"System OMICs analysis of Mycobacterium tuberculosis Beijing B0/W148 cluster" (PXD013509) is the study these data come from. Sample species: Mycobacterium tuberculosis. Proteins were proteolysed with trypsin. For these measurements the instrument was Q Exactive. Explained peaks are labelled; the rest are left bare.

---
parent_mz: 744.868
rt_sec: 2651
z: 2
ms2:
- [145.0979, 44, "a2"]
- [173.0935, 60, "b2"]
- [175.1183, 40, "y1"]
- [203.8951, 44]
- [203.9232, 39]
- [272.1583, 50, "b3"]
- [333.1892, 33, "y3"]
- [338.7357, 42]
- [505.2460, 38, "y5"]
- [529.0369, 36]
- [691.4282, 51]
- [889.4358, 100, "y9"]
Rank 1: TAVEQAAAELGDTGR
Est. probability: 90%
Alternatives: none found
Mods: none
Chemical formula: C60H101N19O25
Monoisotopic mass: 1487.7216 Da
Explained intensity: 63%
Protein match: Phosphoglucosamine mutase (glmM, P9WN41)
Observed mass: 1487.721 Da
Order not shown by the fragments: T1-A2, E4-A6, A7-L10, G11-D12, T13-G14